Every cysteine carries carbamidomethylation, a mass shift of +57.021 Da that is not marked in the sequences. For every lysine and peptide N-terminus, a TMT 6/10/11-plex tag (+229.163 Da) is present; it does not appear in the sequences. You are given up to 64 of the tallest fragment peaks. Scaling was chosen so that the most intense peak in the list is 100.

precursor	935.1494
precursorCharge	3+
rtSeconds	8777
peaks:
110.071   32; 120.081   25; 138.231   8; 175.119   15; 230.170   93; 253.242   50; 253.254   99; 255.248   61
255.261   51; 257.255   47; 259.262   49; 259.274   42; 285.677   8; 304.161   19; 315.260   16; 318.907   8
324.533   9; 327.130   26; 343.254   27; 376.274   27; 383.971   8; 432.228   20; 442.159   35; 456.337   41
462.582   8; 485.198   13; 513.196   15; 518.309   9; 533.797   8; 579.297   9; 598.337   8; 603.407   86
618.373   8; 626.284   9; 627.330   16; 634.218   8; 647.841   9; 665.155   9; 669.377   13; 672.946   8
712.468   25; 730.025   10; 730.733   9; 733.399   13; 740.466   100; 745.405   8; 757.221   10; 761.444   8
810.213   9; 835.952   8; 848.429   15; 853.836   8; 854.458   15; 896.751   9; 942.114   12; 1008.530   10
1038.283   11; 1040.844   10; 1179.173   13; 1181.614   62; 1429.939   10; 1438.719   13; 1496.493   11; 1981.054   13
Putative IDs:
* LIFHPNDDALLESNFDDNQK [0.99]
Calculated monoisotopic mass: 2802.4230 Da
Error: +1.2 ppm
Intensity explained: 45%
Bond coverage: 10 of 19
Precursor neutral mass: 2802.426 Da
Stretches of unproven order: P5-D7, A9-F15, N18-Q19
Peaks accounted for: 110.071 -> H immonium | 120.081 -> F immonium | 230.170 -> whole tag | 315.260 -> a(1) | 327.130 -> internal-PND | 343.254 -> b(1) | 376.274 -> y(1) | 442.159 -> internal-PNDD | 456.337 -> b(2) | 513.196 -> internal-PNDDA | 533.797 -> b(7)²⁺ | 603.407 -> b(3) | 618.373 -> y(3) | 712.468 -> a(4) | 733.399 -> y(4) | 740.466 -> b(4) | 848.429 -> y(5) | 1181.614 -> b(8)

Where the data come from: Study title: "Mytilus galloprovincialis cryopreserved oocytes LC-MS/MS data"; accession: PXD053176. The biological material was derived from Mytilus galloprovincialis. Recorded for this sample: material: oocytes; multiplexed conditions: seawater control, DMSO 1.5 M, ethylene glycol 1.5 M, each cryoprotectant with flash freezing or monitored slow freezing; fraction: 4. The proteins underwent trypsin digestion. The peptides were measured on LTQ Orbitrap Elite.